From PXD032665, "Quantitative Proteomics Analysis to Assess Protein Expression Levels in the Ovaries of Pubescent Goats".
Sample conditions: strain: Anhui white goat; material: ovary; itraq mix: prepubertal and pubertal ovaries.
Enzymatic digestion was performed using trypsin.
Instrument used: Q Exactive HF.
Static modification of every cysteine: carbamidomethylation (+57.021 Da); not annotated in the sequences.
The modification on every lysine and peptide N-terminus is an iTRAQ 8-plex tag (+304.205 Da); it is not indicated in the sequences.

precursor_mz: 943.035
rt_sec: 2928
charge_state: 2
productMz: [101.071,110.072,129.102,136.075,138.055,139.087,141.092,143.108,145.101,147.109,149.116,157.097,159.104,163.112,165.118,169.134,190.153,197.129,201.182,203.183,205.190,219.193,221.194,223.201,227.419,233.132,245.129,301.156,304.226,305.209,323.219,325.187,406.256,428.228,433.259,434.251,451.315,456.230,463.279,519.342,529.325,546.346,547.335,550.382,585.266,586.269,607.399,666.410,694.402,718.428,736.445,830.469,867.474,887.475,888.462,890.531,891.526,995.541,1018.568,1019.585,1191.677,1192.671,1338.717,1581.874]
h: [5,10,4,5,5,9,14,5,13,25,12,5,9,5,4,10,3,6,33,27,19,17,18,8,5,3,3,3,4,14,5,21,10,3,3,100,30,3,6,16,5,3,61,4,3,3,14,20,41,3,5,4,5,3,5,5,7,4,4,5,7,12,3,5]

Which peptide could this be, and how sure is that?
ELFPVQMEGVK [99%]

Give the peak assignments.
451.315 y1, 550.382 y2, 607.399 y3, 736.445 y4, 995.541 y6, 1338.717 y9, 434.251 b1, 547.335 b2, 694.402 b3, 718.428 y4-H2O, 529.325 b2-H2O, 406.256 a1, 519.342 a2, 666.410 a3, 129.102 internal GV-CO, 157.097 internal GV, 169.134 internal PV-CO, 197.129 internal PV, 585.266 internal PVQME, 101.071 Imm-Q, 305.209 tag ion

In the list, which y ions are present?
y1, y2, y3, y4, y6 and y9.

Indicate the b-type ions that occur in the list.
b1, b2 and b3.

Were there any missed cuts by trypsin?
No missed sites.